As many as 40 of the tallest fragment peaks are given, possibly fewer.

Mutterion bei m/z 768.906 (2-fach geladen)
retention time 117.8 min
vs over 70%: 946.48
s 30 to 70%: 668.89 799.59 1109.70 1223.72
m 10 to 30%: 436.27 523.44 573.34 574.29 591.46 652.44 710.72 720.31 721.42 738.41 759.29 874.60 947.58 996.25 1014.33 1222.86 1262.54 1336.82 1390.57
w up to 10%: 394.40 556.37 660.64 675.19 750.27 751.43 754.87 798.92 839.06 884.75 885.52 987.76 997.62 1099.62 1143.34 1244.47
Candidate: SIINYFFEELQK(+6)
Match probability: 0.99
Modified residues: a heavy SILAC label on K12; Formula: C67[13C]6H107N15O21; Monoisotopic mass: 1535.7967 Da; Share of listed intensity explained: 64%; Cleavages seen: 8 of 11; Precursor neutral mass: 1535.797 Da; Residues the ladder does not order: S1-I2, L10-K12
Peak identities: 946.48 (y7), 799.59 (y6), 1223.72 (y9), 668.89 (y10^2), 1109.70 (y8), 523.44 (y4), 1336.82 (y10), 652.44 (y5), 591.46 (b5), 947.58 (y7 isotope), 574.29 (b5-NH3), 721.42 (b6-NH3), 738.41 (b6), 573.34 (b5-H2O), 885.52 (b7), 394.40 (y3), 997.62 (b8-NH3)

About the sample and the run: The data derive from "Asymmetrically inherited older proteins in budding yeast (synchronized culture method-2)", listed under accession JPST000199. Source species: Saccharomyces cerevisiae. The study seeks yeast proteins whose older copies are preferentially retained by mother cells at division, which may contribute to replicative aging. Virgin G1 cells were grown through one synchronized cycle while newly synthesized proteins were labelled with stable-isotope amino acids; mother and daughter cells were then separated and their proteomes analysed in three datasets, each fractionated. Recorded for this sample: run type: fraction series; material: mother cells; time: one synchronized cell cycle from virgin G1 cells; fraction: 5. Cleaved with trypsin. The measurements were made on LTQ Orbitrap. Fragments were measured at unit resolution, so match them within 0.5 m/z.